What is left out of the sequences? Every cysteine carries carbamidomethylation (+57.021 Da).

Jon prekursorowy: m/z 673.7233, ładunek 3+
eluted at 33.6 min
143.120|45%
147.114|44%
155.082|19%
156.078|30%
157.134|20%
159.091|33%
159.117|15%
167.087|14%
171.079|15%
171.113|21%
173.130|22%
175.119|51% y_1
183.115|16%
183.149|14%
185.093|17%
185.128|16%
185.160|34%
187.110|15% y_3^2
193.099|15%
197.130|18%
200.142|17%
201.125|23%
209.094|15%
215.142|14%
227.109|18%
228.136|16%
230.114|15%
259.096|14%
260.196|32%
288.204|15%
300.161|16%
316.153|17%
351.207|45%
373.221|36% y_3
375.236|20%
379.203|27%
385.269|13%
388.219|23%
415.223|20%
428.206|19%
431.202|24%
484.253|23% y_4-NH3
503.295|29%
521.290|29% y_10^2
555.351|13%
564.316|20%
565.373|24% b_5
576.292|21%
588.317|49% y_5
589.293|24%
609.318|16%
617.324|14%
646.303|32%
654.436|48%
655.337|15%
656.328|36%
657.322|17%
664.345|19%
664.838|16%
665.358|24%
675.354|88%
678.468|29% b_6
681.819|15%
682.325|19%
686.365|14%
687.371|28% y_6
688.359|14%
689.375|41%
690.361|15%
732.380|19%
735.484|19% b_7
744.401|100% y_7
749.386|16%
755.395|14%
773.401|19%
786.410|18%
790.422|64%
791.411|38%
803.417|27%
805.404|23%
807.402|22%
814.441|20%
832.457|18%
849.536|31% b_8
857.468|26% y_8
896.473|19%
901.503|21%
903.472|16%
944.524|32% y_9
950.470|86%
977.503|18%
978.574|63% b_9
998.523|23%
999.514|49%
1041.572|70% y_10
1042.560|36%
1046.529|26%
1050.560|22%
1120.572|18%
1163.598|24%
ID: VRPVLIGNEPSLGVSQPTR
Posterior probability: 99%
Alternative assignments: none close
Molecular formula: C88H151N27O27; Precursor mass error: +10.3 ppm; Protein match: Branched-chain-amino-acid aminotransferase, mitochondrial (BCAT2, O15382); Residues: 169-187; Measured neutral mass: 2018.148 Da; Termini: one end was not made by the enzyme; Residues the ladder does not order: V1-L5, S15-Q16, P17-T18

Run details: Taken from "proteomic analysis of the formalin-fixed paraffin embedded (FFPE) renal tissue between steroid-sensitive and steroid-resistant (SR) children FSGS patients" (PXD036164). The biological material was derived from Homo sapiens. Sample details: material: kidney biopsy, formalin-fixed paraffin-embedded; clinical group: focal segmental glomerulosclerosis (children). Digestion of the proteins employed trypsin. For these measurements the instrument was Q Exactive HF and fragmentation was done by HCD.